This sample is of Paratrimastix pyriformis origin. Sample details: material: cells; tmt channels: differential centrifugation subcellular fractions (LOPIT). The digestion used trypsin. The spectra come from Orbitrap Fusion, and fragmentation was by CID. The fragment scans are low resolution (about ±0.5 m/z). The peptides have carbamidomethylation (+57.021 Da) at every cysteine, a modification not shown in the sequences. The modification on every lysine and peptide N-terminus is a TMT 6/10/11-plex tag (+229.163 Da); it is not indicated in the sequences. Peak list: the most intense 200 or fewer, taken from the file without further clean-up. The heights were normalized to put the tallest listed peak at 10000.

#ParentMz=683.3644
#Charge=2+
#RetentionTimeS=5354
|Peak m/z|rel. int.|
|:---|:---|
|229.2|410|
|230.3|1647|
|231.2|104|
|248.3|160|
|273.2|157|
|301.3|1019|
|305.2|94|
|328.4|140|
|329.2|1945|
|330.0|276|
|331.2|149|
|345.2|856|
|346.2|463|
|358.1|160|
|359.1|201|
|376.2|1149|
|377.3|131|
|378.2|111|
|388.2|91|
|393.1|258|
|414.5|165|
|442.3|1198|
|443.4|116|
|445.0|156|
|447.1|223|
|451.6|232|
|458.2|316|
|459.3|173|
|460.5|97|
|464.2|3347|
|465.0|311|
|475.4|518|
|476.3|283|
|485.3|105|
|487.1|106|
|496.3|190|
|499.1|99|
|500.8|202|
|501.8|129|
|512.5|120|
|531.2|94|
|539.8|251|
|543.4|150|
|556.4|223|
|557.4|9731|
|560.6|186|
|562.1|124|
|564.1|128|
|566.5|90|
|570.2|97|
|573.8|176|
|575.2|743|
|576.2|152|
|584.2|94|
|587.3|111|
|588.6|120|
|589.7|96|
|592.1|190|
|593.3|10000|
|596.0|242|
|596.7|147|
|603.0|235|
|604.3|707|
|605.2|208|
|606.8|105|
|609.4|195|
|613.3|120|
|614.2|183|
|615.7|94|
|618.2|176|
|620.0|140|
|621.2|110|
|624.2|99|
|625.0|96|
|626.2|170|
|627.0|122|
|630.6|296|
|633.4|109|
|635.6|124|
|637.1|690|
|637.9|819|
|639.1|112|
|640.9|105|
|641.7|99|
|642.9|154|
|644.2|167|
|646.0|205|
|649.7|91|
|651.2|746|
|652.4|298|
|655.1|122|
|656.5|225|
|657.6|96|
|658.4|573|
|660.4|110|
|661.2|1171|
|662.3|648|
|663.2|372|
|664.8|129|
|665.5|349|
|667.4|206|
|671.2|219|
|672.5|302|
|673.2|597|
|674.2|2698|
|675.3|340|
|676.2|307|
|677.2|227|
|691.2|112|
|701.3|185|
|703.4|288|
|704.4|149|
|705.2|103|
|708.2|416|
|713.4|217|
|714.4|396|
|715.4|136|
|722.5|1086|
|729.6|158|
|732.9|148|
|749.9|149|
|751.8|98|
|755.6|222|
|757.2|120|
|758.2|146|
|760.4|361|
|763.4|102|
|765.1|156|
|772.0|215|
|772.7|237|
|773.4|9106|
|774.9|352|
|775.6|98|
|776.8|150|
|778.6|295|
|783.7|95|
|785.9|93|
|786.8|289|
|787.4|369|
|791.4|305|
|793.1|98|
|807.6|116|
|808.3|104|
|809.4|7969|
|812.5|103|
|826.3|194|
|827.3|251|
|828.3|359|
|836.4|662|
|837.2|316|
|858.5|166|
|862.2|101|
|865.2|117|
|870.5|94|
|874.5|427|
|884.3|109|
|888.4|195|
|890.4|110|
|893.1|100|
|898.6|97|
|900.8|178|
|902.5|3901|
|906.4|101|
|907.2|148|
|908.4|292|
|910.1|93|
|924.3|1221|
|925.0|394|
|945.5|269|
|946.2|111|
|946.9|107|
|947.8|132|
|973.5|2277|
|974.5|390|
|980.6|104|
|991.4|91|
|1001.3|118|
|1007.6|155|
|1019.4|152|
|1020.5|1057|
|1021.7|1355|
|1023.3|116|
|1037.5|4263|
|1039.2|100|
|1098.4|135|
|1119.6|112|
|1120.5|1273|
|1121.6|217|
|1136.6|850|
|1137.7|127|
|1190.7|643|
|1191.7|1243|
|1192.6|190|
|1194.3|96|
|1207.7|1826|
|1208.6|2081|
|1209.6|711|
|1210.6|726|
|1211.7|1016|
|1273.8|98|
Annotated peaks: 393.1 y(3); 464.2 y(4); 593.3 y(5); 809.4 y(7); 924.3 y(8); 1037.5 y(9); 329.2 b(1); 442.3 b(2); 557.4 b(3); 658.4 b(4); 773.4 b(5); 902.5 b(6); 973.5 b(7); 1120.5 b(8); 1191.7 b(9); 229.2 y(2)-NH3; 376.2 y(3)-NH3; 575.2 y(5)-H2O; 791.4 y(7)-H2O; 1020.5 y(9)-NH3; 301.3 a(1); 945.5 a(7); 674.2 precursor-H2O²⁺; 377.3 y(3)-NH3 isotope; 443.4 b(2) isotope; 465.0 y(4) isotope; 576.2 y(5)-H2O isotope; 974.5 b(7) isotope; 1121.6 b(8) isotope; 1192.6 b(9) isotope
First choice: VLDTDEAFAR
Match confidence: 99%
Molecular formula: C57[13C]4H97N14[15N]O20
Matched intensity: 60%
Bond coverage: 9 of 9
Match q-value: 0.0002
From protein: Neuroblastoma-amplified sequence (PAPYR_3688, A0ABQ8UM75)
Protein positions: 1324-1333
Observed mass: 1364.714 Da
Order taken from the database: none